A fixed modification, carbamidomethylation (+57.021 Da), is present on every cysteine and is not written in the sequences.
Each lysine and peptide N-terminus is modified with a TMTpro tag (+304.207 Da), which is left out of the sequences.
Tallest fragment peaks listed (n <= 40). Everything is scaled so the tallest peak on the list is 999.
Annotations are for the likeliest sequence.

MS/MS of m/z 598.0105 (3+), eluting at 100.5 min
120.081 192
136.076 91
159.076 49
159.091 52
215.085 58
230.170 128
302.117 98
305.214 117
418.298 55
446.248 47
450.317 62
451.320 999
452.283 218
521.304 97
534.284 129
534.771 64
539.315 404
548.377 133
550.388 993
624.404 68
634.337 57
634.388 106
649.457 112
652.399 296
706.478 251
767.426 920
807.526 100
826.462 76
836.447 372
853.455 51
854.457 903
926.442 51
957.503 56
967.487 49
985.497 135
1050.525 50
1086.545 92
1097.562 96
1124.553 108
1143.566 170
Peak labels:
451.320 → y1 +K
550.388 → y2 +V
649.457 → y3 +V
706.478 → y4 +G
807.526 → y5 +T
452.283 → b1 +F
539.315 → b2 +S
652.399 → b3 +I
767.426 → b4 +D
854.457 → b5 +S
985.497 → b6 +M
1086.545 → b7 +T
1143.566 → b8 +G
521.304 → b2-H2O
634.388 → b3-H2O
836.447 → b5-H2O
967.487 → b6-H2O
624.404 → a3
826.462 → a5
957.503 → a6
159.076 → int(TG)
120.081 → immonium F
305.214 → intact tag
Leading candidate: FSIDSMTGVVK
Est. probability: 99%
Runners-up: n/a
PTMs: only the fixed ones | Molecular formula: C68[13C]14H136N14[15N]4O23S | Mass error: -0.0 ppm | Cleavages seen: 10 of 10 | Protein: FAT atypical cadherin 1 (Fat1, A0A1L1SQU7) | Protein's organism: Mus musculus | Neutral mass: 1791.010 Da | Stretches of unproven order: none

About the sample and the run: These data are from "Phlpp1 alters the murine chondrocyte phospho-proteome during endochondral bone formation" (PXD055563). The sample under study is from Mus musculus. The sample: material: chondrocytes; extract: total protein (unenriched); fraction: 04. Protein cleavage by trypsin. Acquisition instrument: Orbitrap Fusion Lumos.